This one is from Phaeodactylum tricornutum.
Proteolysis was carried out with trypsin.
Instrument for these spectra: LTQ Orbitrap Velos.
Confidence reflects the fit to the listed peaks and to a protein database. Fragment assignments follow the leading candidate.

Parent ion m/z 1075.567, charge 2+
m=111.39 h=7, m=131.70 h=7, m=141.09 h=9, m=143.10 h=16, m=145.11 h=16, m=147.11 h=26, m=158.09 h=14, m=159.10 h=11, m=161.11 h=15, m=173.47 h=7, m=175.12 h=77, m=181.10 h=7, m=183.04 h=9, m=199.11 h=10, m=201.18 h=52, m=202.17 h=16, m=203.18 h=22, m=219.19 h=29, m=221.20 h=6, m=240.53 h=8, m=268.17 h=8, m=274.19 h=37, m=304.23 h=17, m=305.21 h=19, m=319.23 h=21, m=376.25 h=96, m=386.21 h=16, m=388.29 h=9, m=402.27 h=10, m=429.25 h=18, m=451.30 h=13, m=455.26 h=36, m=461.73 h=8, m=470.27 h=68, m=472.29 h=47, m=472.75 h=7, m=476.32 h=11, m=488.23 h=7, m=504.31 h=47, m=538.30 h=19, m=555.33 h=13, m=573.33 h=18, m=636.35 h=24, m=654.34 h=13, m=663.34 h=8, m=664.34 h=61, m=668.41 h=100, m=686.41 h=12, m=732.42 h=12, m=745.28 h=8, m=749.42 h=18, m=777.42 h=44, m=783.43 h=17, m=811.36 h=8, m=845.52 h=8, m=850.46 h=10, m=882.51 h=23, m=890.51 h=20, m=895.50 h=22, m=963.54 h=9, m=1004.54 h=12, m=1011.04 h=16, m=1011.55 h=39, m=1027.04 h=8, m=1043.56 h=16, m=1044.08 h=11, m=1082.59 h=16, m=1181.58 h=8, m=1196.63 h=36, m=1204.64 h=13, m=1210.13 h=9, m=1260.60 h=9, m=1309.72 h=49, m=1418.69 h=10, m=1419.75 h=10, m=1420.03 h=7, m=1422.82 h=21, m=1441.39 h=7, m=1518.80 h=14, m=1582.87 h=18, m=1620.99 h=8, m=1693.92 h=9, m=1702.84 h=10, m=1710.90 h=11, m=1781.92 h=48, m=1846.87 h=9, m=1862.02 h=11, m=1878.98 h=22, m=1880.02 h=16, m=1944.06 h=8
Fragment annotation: 175.12 -> y1, 274.19 -> y2, 472.29 -> y4, 732.42 -> y6, 1260.60 -> y11, 376.25 -> b1, 504.31 -> b2, 664.34 -> b3, 777.42 -> b4, 890.51 -> b5, 1004.54 -> b6, 1204.64 -> b8, 158.09 -> y1-NH3, 455.26 -> y4-NH3, 555.33 -> y5-CH4SO, 668.41 -> y6-CH4SO, 783.43 -> y7-CH4SO, 1011.55 -> y9-CH4SO, 1196.63 -> y11-CH4SO, 476.32 -> a2, 636.35 -> a3, 749.42 -> a4, 1043.56 -> precursor-CH4SO²⁺, 305.21 -> tag ion
ID: (+304.21)-AQC(+57.02)IINAEVDLM(+15.99)PTVR
Chance of being right: 0.99
Modifications: an iTRAQ 8-plex tag on the N-terminus, carbamidomethylation on C3 and oxidation on M12
Elemental formula: C84[13C]7H156N25[15N]O29S2
Monoisotopic mass: 2149.1178 Da
Cleavages seen: 11 of 15
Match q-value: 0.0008
Protein: MHD domain-containing protein (AP2mu, B7FSB1)
Location: 355-370
Species: Phaeodactylum tricornutum